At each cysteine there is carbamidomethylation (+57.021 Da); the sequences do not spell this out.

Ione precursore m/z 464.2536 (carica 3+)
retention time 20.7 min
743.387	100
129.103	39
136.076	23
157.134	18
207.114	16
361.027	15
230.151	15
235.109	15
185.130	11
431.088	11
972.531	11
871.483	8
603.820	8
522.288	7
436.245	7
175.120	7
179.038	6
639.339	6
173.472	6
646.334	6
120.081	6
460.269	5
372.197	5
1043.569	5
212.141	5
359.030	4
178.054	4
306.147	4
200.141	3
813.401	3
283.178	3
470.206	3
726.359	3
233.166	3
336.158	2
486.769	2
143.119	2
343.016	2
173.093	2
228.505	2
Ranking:
- IAYATKPGEWVR - 0.99
Precursor error: -1.1 ppm
Bond coverage: 9 of 11
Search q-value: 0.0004
Precursor neutral mass: 1389.739 Da
Order not fixed by the main ion series: G8-E9, W10-V11
What each peak is: {"y1": 175.120, "y3": 460.269, "y5": 646.334, "y6": 743.387, "y6²⁺": 372.197, "y7": 871.483, "y7²⁺": 436.245, "y8": 972.531, "y8²⁺": 486.769, "y9": 1043.569, "y9²⁺": 522.288, "y10²⁺": 603.820, "y11²⁺": 639.339, "b2": 185.130, "y6-NH3": 726.359, "a2": 157.134, "AT internal": 173.093, "AY-CO internal": 207.114, "TK-H2O internal": 212.141, "TK internal": 230.151, "AY internal": 235.109, "KPG internal": 283.178, "AYA internal": 306.147, "YAT internal": 336.158, "PGEW internal": 470.206, "imm. Y": 136.076}

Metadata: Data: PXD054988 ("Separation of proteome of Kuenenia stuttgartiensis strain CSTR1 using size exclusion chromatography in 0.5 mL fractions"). Organism: Candidatus Kuenenia stuttgartensis. Cell extract of the anammox bacterium Kuenenia stuttgartiensis strain CSTR1 was separated by size exclusion chromatography into 0.5 mL fractions. Each fraction and the crude extract were analysed by shotgun proteomics to map protein elution profiles. Recorded for this sample: run type: fraction series; strain: CSTR1; material: cell extract; extract: size exclusion fraction F18 (0.5 mL); fraction: F18. The proteins were cleaved with trypsin. Peptides were fragmented with HCD and the spectra were recorded on Orbitrap Fusion.